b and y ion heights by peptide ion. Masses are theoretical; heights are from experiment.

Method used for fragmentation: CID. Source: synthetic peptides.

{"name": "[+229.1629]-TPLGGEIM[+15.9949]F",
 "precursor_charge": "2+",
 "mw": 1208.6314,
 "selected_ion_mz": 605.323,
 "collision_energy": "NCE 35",
 "mz_values": [897.524, 313.122, 784.440, 541.355, 426.206, 879.428, 331.218, 669.291, 1044.560, 555.248, 598.376, 655.398],
 "intensity_values": [100, 53, 44, 26, 21, 21, 15, 12, 9, 6, 6, 6],
 "label": ["b7+", "y2+", "b6+", "b3+", "y3+", "y8+", "b1+", "y6+", "b8+", "y4+", "b4+", "b5+"]}

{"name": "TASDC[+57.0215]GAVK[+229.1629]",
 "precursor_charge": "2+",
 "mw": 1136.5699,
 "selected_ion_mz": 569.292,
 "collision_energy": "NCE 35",
 "mz_values": [376.276, 475.344, 603.403, 762.309, 483.250, 763.433, 663.240, 546.381, 375.151, 535.182, 382.220, 965.492, 878.460, 439.734, 518.768, 173.092, 592.203, 260.124],
 "intensity_values": [100, 66, 37, 34, 30, 27, 23, 15, 12, 10, 6, 6, 5, 4, 3, 2, 2, 1],
 "label": ["y1+", "y2+", "y4+", "b8+", "y7++", "y5+", "b7+", "y3+", "b4+", "b5+", "y5++", "y7+", "y6+", "y6++", "y8++", "b2+", "b6+", "b3+"]}

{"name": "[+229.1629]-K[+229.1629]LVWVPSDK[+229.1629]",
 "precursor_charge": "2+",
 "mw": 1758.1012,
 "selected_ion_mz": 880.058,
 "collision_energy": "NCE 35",
 "mz_values": [675.387, 1084.728, 376.276, 985.660, 799.581, 1383.840, 960.535, 587.428, 700.512, 774.456, 1172.688, 1059.604, 692.424, 491.303, 493.334, 542.868, 578.335, 586.847, 1268.813],
 "intensity_values": [100, 75, 47, 43, 40, 39, 28, 27, 24, 19, 14, 12, 10, 4, 4, 4, 2, 2, 2],
 "label": ["y4+", "b5+", "y1+", "b4+", "b3+", "b8+", "y6+", "b1+", "b2+", "y5+", "y8+", "y7+", "b8++", "y2+", "b4++", "b5++", "y3+", "y8++", "b7+"]}

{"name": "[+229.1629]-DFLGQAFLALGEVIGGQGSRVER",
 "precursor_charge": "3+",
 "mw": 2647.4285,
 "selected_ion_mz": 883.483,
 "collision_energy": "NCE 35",
 "mz_values": [1237.666, 861.467, 1152.627, 1008.535, 1022.550, 790.430, 1079.092, 579.323, 831.443, 1192.656, 930.010, 605.350, 1121.619, 492.266, 820.958, 1123.610, 345.197, 662.371, 672.355, 764.416, 894.492, 1058.570, 1173.144, 1305.740, 473.247, 529.789, 945.486, 1157.639, 1491.804, 403.230, 643.844, 703.385, 728.897, 994.040, 646.363, 1343.703, 1362.762, 1456.787],
 "intensity_values": [100, 95, 75, 38, 38, 35, 32, 27, 27, 27, 25, 22, 22, 18, 15, 12, 10, 10, 10, 10, 10, 10, 10, 10, 8, 8, 8, 8, 8, 5, 5, 5, 5, 5, 2, 2, 2, 2],
 "label": ["b22++", "b6+", "y22++", "b7+", "y20++", "b5+", "y21++", "y11++", "y7+", "b9+", "y18++", "b3+", "b8+", "b2+", "y16++", "b20++", "b1+", "b4+", "y13++", "y15++", "y17++", "y10+", "b21++", "b10+", "y9++", "y10++", "y9+", "y11+", "b12+", "y3+", "y12++", "y6+", "y14++", "y19++", "y5+", "y13+", "b11+", "y14+"]}

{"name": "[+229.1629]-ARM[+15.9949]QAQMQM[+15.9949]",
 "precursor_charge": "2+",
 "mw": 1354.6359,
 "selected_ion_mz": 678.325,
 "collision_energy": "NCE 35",
 "mz_values": [595.802, 604.344, 624.248, 531.773, 425.152, 466.253, 528.225, 931.498, 1062.539],
 "intensity_values": [100, 29, 21, 14, 7, 7, 7, 7, 7],
 "label": ["b8++", "b3+", "y5+", "b7++", "y3+", "b6++", "y8++", "b6+", "b7+"]}

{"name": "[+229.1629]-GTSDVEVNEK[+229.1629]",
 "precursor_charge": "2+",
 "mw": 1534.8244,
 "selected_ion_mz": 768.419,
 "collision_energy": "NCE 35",
 "mz_values": [590.298, 946.541, 718.430, 376.276, 689.367, 818.409, 1160.563, 619.361, 847.472, 917.478, 1031.521, 505.318, 1148.600, 388.239, 287.192, 475.271, 574.803, 1061.568, 1249.647, 531.287, 625.327],
 "intensity_values": [100, 77, 47, 35, 35, 32, 29, 27, 21, 18, 14, 9, 9, 6, 5, 5, 5, 5, 5, 3, 3],
 "label": ["b4+", "y6+", "y4+", "y1+", "b5+", "b6+", "b9+", "y3+", "y5+", "b7+", "b8+", "y2+", "y8+", "b2+", "b1+", "b3+", "y8++", "y7+", "y9+", "y7++", "y9++"]}

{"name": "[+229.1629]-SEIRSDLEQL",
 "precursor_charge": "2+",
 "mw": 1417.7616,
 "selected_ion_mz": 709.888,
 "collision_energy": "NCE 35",
 "mz_values": [459.248, 644.341, 580.311, 973.531, 446.245, 515.790, 917.489, 1159.616, 559.329, 860.447, 317.202, 1030.573, 1102.574, 617.314, 802.462, 260.160, 401.735, 502.287, 715.430],
 "intensity_values": [100, 89, 83, 31, 29, 15, 11, 10, 7, 7, 5, 4, 4, 3, 3, 2, 1, 1, 1],
 "label": ["b6++", "b9++", "b8++", "y8+", "b2+", "b7++", "b6+", "b8+", "b3+", "y7+", "b1+", "b7+", "y9+", "y5+", "b5+", "y2+", "b5++", "y4+", "b4+"]}

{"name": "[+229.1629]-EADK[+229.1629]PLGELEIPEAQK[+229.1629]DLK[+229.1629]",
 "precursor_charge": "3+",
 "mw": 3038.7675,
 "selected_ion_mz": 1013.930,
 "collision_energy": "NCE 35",
 "mz_values": [1276.215, 1248.256, 1386.836, 770.935, 693.922, 827.477, 545.277, 489.360, 750.464, 1069.627, 1653.946, 580.874, 961.645, 1332.757, 1540.862, 649.871, 706.414, 902.535, 964.559, 1341.288, 871.527, 1218.701, 1160.740, 376.276, 940.524, 999.588, 1298.736, 1499.920, 604.387, 976.043, 1089.703, 1305.770, 936.048, 1169.693, 556.839, 814.985, 876.003, 1112.672, 1289.783, 1411.820, 1880.042, 359.213, 430.250, 451.771, 481.326, 585.350, 1021.101, 1040.072, 1628.962, 1742.046, 1871.089, 500.297, 645.395, 1928.110],
 "intensity_values": [100, 84, 81, 69, 61, 53, 40, 33, 29, 24, 23, 19, 17, 17, 17, 16, 16, 16, 16, 16, 13, 13, 11, 9, 9, 9, 9, 9, 7, 7, 7, 7, 6, 6, 4, 4, 4, 4, 4, 4, 4, 3, 3, 3, 3, 3, 3, 3, 3, 3, 3, 1, 1, 1],
 "label": ["b17++", "y16++", "y8+", "b10++", "y8++", "b11++", "b3+", "y2+", "y9++", "y15++", "b11+", "y6++", "y4+", "b18++", "b10+", "b8++", "b9++", "b4+", "y13++", "y18++", "y11++", "b16++", "y6+", "y1+", "b13++", "b5+", "b8+", "y9+", "y3+", "b14++", "y5+", "y17++", "y12++", "b7+", "b6++", "y10++", "b12++", "b6+", "y7+", "b9+", "b13+", "b1+", "b2+", "b4++", "y4++", "b7++", "y14++", "b15++", "y10+", "y11+", "y12+", "b5++", "y7++", "y13+"]}

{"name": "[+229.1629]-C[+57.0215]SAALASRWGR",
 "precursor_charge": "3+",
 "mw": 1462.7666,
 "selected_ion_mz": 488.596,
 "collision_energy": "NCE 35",
 "mz_values": [619.307, 645.335, 548.270, 418.220, 477.233, 732.391, 523.784, 175.119, 537.794, 458.759, 390.201, 574.321, 616.824, 803.428, 232.140, 331.180, 366.699, 423.241, 661.353, 287.664, 845.474, 890.460],
 "intensity_values": [100, 61, 44, 31, 29, 29, 27, 24, 23, 16, 10, 8, 8, 8, 6, 6, 6, 6, 5, 3, 2, 2],
 "label": ["b4+", "b10++", "b3+", "y3+", "b2+", "y6+", "b8++", "y1+", "y10++", "y8++", "b1+", "y4+", "b9++", "b6+", "y2+", "y5++", "y6++", "y7++", "y5+", "y4++", "y7+", "b7+"]}

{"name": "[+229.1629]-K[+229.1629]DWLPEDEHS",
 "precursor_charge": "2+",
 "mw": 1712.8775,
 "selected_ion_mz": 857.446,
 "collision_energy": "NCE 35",
 "mz_values": [671.874, 804.925, 1001.618, 702.455, 713.274, 736.395, 1012.437, 1342.741, 888.534, 1471.783, 826.358, 1227.714, 587.428, 372.151, 487.178, 614.361, 1127.464, 1098.671],
 "intensity_values": [100, 79, 63, 51, 45, 43, 22, 22, 16, 13, 9, 9, 6, 5, 5, 5, 3, 1],
 "label": ["b7++", "b9++", "b4+", "b2+", "y6+", "b8++", "y8+", "b7+", "b3+", "b8+", "y7+", "b6+", "b1+", "y3+", "y4+", "b6++", "y9+", "b5+"]}

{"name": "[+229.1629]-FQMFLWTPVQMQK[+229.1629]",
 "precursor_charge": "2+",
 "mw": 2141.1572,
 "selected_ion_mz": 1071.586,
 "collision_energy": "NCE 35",
 "mz_values": [959.555, 896.490, 1183.617, 1246.682, 783.406, 1060.602, 1082.569, 1359.766, 636.338, 763.433, 505.297, 1506.834, 1507.797, 635.375, 504.334, 377.239, 376.276, 1766.896, 1379.738, 1765.933, 1638.837],
 "intensity_values": [100, 75, 59, 48, 41, 26, 25, 20, 19, 19, 16, 15, 15, 12, 11, 8, 7, 6, 4, 4, 3],
 "label": ["y6+", "b5+", "b7+", "y8+", "b4+", "y7+", "b6+", "y9+", "b3+", "y4+", "b2+", "y10+", "b10+", "y3+", "y2+", "b1+", "y1+", "b12+", "b9+", "y12+", "b11+"]}

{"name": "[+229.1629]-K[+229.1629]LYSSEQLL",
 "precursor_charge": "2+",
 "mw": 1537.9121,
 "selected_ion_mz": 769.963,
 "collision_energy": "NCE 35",
 "mz_values": [647.874, 704.416, 583.845, 1166.682, 475.807, 587.428, 863.576, 519.323, 700.512, 950.608, 1294.741, 1037.640],
 "intensity_values": [100, 74, 11, 4, 3, 3, 3, 2, 2, 2, 2, 1],
 "label": ["b7++", "b8++", "b6++", "b6+", "b4++", "b1+", "b3+", "b5++", "b2+", "b4+", "b7+", "b5+"]}

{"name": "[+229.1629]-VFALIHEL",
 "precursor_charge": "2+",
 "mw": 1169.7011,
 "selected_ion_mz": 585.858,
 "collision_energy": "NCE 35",
 "mz_values": [520.311, 773.512, 455.789, 398.203, 660.428, 910.571, 511.287, 547.344, 329.239, 842.477],
 "intensity_values": [100, 49, 37, 15, 15, 4, 3, 3, 1, 1],
 "label": ["b7++", "b5+", "b6++", "y3+", "b4+", "b6+", "y4+", "b3+", "b1+", "y7+"]}

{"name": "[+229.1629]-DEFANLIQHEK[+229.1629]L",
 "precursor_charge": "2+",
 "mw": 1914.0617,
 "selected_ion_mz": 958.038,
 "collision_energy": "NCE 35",
 "mz_values": [892.491, 806.388, 883.520, 345.197, 919.472, 713.862, 755.461, 1032.556, 785.943, 489.360, 996.604, 1160.615, 618.402, 1570.879, 474.240, 621.308, 692.345, 1223.731, 1426.716, 1109.688, 1294.768, 1297.674, 1441.836, 498.806, 612.369, 649.341, 721.422, 555.348, 647.888],
 "intensity_values": [100, 53, 42, 39, 37, 34, 34, 34, 24, 21, 21, 21, 18, 18, 16, 16, 16, 13, 13, 11, 11, 11, 8, 5, 5, 5, 5, 3, 3],
 "label": ["b11++", "b5+", "y5+", "b1+", "b6+", "b10++", "y4+", "b7+", "y11++", "y2+", "y6+", "b8+", "y3+", "y11+", "b2+", "b3+", "b4+", "y8+", "b10+", "y7+", "y9+", "b9+", "y10+", "y6++", "y8++", "b9++", "y10++", "y7++", "y9++"]}